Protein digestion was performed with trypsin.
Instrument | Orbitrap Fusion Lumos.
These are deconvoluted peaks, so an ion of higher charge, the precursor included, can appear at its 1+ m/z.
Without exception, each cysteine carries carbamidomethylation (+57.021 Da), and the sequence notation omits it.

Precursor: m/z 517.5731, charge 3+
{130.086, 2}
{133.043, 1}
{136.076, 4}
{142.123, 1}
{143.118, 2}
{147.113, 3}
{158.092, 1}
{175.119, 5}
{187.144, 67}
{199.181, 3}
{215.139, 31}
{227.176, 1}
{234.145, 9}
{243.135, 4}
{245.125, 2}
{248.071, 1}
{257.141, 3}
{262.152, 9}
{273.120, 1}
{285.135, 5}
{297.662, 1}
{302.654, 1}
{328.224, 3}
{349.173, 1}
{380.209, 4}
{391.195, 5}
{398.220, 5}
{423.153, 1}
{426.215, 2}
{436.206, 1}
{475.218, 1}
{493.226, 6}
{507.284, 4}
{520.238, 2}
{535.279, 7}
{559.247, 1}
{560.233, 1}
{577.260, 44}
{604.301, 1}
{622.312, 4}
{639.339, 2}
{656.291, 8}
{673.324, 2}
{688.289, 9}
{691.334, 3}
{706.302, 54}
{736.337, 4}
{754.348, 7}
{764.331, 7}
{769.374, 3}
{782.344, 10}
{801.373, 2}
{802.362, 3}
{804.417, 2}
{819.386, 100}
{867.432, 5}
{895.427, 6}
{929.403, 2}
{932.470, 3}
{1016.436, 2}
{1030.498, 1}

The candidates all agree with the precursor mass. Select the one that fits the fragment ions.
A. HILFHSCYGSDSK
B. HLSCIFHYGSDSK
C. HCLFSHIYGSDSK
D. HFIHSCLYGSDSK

Option D.

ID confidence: confident
Peaks accounted for:
130.086,y1-NH3
133.043,imm. C(cam)
136.076,imm. Y
147.113,y1
234.145,y2
257.141,a2
285.135,b2
302.654,b5-H2O(2+)
349.173,y3
380.209,b3-H2O
398.220,b3
423.153,internal YGSD
436.206,y4
475.218,y5-H2O
493.226,y5
507.284,a4
535.279,b4
604.301,b5-H2O
622.312,b5
656.291,y6
754.348,a6
764.331,b6-H2O
769.374,y7
782.344,b6
867.432,a7
895.427,b7
929.403,y8
1016.436,y9